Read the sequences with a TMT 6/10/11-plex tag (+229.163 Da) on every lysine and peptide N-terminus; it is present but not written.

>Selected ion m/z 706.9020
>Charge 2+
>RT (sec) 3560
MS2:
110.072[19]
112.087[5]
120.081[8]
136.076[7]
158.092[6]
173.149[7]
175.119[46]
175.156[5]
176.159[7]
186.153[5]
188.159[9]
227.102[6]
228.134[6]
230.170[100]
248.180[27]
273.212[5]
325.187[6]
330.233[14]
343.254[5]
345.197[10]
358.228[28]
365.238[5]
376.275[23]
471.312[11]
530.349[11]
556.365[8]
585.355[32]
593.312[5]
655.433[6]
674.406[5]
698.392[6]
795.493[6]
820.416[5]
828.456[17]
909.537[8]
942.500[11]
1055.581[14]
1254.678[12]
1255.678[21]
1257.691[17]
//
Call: QLNPINLTDR
Confidence: near certain, 99%
Mods: only the fixed ones; Chemical formula: C58[13C]4H106N17[15N]O19; Calculated monoisotopic mass: 1411.7986 Da; Error: -6.5 ppm; Share of listed intensity explained: 56%; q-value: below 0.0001; Residues the ladder does not order: P4-I5, L7-D9
What each peak is:
| m/z | ion |
|---|---|
| 112.087 | imm(R-NH3) |
| 158.092 | y1-NH3 |
| 175.119 | y1 |
| 230.170 | intact tag |
| 325.187 | internal-LNP |
| 330.233 | a1 |
| 358.228 | b1 |
| 471.312 | b2 |
| 585.355 | b3 |
| 698.392 | p-NH3++ |
| 795.493 | b5 |
| 828.456 | y7 |
| 909.537 | b6 |
| 942.500 | y8 |
| 1055.581 | y9 |

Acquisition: Species sampled: Equus caballus. Experimental condition: strain: Warmblood; material: gluteus medius muscle; mixed groups: myofibrillar myopathy and control horses in one TMT10 set; extract: RIPA buffer protein extract, tryptic peptides. The digest was prepared with trypsin. Spectrometer: Q Exactive HF.